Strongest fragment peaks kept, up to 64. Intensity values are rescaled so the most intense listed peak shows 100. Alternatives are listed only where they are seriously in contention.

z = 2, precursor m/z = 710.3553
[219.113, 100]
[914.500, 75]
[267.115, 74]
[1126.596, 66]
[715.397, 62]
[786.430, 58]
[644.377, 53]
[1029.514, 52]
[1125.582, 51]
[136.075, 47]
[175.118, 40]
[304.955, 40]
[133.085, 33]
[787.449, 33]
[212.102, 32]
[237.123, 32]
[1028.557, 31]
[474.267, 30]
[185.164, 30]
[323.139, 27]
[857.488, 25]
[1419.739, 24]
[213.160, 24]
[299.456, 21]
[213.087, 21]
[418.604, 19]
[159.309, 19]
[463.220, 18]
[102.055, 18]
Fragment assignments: Imm-E = 102.06, Imm-Y = 136.08, y1 = 175.12, internal-PN = 212.10, a2 = 267.12, y4 = 474.27, y6 = 644.38, y7 = 715.40, y9 = 857.49, y10 = 914.50, y11 = 1028.56, y12 = 1125.58
Top hit: YMPNGAAAAVGLER
Probability correct: 99%
Other candidates: -
Mods: none
Monoisotopic mass: 1418.6976 Da
Intensity explained: 47%
Cleavages seen: 8 of 13
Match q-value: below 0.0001
Precursor neutral mass: 1418.696 Da

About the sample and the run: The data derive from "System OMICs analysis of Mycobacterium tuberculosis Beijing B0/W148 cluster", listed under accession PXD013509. Organism(s): Mycobacterium tuberculosis. The digestion used trypsin. The spectra were recorded on Q Exactive.